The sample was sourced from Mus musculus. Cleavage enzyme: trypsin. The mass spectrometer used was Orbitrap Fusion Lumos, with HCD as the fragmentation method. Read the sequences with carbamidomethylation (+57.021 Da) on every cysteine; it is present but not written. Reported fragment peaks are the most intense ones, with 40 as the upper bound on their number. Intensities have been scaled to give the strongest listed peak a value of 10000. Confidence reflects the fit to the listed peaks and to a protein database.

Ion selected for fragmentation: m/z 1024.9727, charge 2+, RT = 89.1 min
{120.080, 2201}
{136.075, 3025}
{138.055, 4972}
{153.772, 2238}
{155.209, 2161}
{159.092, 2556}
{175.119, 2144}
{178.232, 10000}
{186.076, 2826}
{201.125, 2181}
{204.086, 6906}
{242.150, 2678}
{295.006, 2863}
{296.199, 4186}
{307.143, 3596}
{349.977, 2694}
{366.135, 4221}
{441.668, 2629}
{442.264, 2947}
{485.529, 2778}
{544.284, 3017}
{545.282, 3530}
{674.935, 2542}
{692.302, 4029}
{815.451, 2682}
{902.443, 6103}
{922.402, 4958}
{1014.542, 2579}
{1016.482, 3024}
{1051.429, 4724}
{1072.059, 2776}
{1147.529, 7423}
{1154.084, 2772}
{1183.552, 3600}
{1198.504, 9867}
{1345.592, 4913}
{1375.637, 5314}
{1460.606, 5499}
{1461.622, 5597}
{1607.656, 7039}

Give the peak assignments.
1198.50	y10+
1607.66	y13+
1461.62	y12+ iso1
1460.61	y12+
922.40	y8+
1345.59	y11+
1051.43	y9+
296.20	b3-H2O+
692.30	y6+
307.14	y2+
442.26	b4+
120.08	F immonium
201.13	b2+

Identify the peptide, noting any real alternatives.
ISLQFDFFETEGNDVCK
Match confidence: high, 99%

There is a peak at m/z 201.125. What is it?
m/z 201.125 = b2+; the first 2 residues (IS), charge 1+.

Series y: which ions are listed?
y2, y6, y8, y9, y10, y11, y12 and y13.

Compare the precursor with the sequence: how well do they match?
The error is +5.4 ppm relative to the theoretical m/z of 1024.9671.

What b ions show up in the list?
b2 and b4.